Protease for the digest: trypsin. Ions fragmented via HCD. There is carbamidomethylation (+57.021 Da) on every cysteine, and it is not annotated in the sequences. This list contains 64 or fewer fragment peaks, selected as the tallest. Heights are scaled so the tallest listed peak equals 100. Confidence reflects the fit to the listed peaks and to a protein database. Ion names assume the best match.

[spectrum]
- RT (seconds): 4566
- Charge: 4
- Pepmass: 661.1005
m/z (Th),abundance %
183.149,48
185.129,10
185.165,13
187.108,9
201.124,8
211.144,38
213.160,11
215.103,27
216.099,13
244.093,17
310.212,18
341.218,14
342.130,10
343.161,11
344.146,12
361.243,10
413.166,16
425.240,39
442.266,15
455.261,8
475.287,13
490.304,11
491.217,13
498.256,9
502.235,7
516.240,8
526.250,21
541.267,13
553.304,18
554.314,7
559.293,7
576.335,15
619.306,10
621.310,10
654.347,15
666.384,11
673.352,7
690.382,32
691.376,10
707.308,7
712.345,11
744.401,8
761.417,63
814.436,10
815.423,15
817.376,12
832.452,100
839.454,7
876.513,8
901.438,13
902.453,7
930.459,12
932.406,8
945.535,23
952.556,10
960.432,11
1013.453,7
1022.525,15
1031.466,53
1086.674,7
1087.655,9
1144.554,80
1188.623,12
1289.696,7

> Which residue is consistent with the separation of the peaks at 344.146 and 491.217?
The residue matching the gap of 147.071 is phenylalanine (F), residue mass 147.068.

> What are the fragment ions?
* 361.243 = y(3) +TLK
* 475.287 = y(4) +N
* 576.335 = y(5) +T
* 690.382 = y(6) +N
* 761.417 = y(7) +A
* 832.452 = y(8) +A
* 945.535 = y(9) +L
* 1188.623 = y(11) +DQ
* 215.103 = b(2) +VD
* 344.146 = b(3) +E
* 491.217 = b(4) +F
* 619.306 = b(5) +K
* 960.432 = b(8) +PED
* 1031.466 = b(9) +A
* 516.240 = b(9)²⁺
* 1144.554 = b(10) +L
* 621.310 = b(11)²⁺ +P
* 673.352 = y(6)-NH3
* 814.436 = y(8)-H2O
* 815.423 = y(8)-NH3
* 1013.453 = b(9)-H2O
* 187.108 = a(2)
* 183.149 = LP-CO internal
* 185.129 = AL internal
* 185.165 = IV-CO internal
* 211.144 = LP internal
* 213.160 = IV internal
* 216.099 = NT internal
* 244.093 = DQ internal
* 310.212 = PIV internal
* 342.130 = PED internal
* 343.161 = VDQ internal
* 413.166 = PEDA internal
* 425.240 = PIVD internal
* 526.250 = PEDAL internal
* 666.384 = PIVDQL internal

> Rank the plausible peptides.
VDEFKPEDALPIVDQLAANTNTLK
ID confidence: 99%
Lower-ranked matches: none found

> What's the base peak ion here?
For m/z 832.452, the assignment is y(8): the last 8 residues (AANTNTLK), charge 1+.

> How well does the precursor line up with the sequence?
Using the theoretical m/z of 661.0984, one obtains an error of +3.1 ppm.

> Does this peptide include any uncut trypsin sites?
No site was missed.

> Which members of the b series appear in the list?
b2, b3, b4, b5, b8, b9, b10 and b11.